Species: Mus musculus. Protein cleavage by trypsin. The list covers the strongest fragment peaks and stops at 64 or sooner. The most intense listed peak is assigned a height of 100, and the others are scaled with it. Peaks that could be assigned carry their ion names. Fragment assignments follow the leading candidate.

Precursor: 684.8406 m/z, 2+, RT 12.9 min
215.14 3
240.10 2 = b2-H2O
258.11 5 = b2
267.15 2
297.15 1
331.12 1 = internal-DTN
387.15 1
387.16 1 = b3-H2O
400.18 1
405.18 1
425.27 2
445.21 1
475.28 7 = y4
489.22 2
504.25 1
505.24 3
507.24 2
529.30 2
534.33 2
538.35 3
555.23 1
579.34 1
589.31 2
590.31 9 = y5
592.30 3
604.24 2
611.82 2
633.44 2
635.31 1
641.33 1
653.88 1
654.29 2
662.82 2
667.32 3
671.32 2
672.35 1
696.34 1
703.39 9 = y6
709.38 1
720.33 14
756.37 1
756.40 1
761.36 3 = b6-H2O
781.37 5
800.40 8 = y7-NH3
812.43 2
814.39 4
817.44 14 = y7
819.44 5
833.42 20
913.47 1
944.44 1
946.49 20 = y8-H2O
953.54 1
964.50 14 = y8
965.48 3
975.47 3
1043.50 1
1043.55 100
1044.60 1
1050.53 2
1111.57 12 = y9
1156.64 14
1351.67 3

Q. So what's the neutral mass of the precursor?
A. It comes to 1367.667 Da, via (m/z − 1.00728) × 2.

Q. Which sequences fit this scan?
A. EQFFNLDTNIK
Probability correct: 0.99

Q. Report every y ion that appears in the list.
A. y4, y5, y6, y7, y8 and y9.